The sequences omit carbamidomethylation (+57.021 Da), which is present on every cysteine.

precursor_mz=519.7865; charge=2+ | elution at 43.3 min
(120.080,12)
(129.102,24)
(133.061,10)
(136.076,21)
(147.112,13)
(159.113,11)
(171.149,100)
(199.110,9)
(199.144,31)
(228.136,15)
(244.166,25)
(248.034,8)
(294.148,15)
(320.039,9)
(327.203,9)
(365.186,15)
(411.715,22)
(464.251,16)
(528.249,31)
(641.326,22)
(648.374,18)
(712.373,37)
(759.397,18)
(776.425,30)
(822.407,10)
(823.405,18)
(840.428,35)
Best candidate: VVQALYAM(+15.99)K
Conf.: high
Monoisotopic mass: 1037.5580 Da | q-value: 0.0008 | Protein's organism: Ramazzottius varieornatus | Observed mass: 1037.558 Da
Assignments:
ion	m/z
y1-H2O	129.10
Imm-Y	136.08
y1	147.11
a2	171.15
b2	199.14
VQ internal	228.14
y2	294.15
b3	327.20
y3	365.19
y4-CH4SO	464.25
y4	528.25
y5	641.33
y6-CH4SO	648.37
y6	712.37
y7-CH4SO	776.43
y7-NH3	823.41
y7	840.43

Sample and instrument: The study covers Ramazzottius varieornatus and Hypsibius exemplaris. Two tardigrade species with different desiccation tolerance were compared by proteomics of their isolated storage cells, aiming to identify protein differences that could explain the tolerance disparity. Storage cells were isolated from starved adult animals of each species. The sample: material: storage cells; treatment: starved 48 h. The proteins underwent trypsin digestion. Spectra from Orbitrap Exploris 480, fragmentation method HCD.